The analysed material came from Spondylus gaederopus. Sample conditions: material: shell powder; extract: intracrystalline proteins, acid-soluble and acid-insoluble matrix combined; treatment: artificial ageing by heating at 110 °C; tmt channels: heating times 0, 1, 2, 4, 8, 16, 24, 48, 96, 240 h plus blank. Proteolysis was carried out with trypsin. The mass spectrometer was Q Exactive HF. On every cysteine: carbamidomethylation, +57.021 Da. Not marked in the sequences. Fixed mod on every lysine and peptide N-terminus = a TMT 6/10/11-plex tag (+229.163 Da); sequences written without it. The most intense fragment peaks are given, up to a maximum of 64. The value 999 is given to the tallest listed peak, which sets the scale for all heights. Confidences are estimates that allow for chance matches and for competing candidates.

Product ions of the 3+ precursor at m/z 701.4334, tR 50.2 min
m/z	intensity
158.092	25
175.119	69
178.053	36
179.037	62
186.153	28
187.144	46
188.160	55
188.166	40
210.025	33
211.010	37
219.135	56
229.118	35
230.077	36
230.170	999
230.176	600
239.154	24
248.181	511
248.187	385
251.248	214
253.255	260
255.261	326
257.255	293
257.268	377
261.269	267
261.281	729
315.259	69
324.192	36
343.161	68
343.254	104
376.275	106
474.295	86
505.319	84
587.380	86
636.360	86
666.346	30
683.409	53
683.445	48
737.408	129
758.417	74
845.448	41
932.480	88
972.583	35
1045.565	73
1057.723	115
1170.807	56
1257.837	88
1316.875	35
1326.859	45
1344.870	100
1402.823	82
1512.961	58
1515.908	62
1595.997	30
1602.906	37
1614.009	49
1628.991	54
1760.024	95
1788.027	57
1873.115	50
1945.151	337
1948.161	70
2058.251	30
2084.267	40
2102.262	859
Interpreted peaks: y1 at 175.119 | y7 at 758.417 | y8 at 845.448 | y9 at 932.480 | y10 at 1045.565 | y11 at 1402.823 | y12 at 1515.908 | y13 at 1628.991 | y14 at 1760.024 | b1 at 343.254 | b2 at 474.295 | b3 at 587.380 | b5 at 1057.723 | b6 at 1170.807 | b7 at 1257.837 | b8 at 1344.870 | b10 at 1512.961 | b11 at 1614.009 | y1-NH3 at 158.092 | b8-H2O at 1326.859 | b11-H2O at 1595.997 | a1 at 315.259 | a8 at 1316.875 | tag ion at 230.170
ID: IMLIKLSSPATLNSR
P(correct): 0.99
Formula: C88[13C]8H170N22[15N]2O25S | Calculated monoisotopic mass: 2101.2699 Da | Precursor mass error: +4.0 ppm | Bond coverage: 11 of 14 | Protein: Trypsin (P00761) | Residues: 93-107 | Precursor neutral mass: 2101.278 Da | Order not fixed by the main ion series: P9-A10, L12-S14